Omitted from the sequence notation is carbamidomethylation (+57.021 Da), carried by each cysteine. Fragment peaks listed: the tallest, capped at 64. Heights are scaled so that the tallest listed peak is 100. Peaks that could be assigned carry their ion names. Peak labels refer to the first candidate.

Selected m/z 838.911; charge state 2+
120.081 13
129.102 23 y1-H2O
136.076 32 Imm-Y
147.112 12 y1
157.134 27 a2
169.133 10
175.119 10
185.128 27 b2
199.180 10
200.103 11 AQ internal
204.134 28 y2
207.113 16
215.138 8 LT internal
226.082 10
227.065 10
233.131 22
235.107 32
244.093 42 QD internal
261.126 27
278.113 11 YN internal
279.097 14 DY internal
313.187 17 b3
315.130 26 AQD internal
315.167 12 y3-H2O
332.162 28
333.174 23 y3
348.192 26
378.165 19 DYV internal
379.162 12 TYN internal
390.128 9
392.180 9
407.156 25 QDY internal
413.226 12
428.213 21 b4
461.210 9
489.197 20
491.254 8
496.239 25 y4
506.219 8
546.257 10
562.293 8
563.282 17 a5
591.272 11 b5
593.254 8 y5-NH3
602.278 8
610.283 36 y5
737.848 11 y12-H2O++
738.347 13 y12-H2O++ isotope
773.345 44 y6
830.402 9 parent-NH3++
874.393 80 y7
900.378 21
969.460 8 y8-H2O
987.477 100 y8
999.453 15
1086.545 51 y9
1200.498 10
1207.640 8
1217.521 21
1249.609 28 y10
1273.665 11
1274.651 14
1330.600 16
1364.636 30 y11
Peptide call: LAQDYVLTYNYEGK (near certain, 99%)
Modified residues: none; Chemical formula: C77H113N17O25; Calculated mass: 1675.8094 Da; Matched intensity: 67%; Bond coverage: 12 of 13; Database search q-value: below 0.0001; From protein: Desmocollin-2 (Dsc2, P55292); Location: 850-863; Residues the ladder does not order: L1-A2

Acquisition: Derived from Mus musculus. Sample conditions: strain: C57BL/6; material: jejunum enterocytes. Digestion: trypsin. Fragmentation: HCD.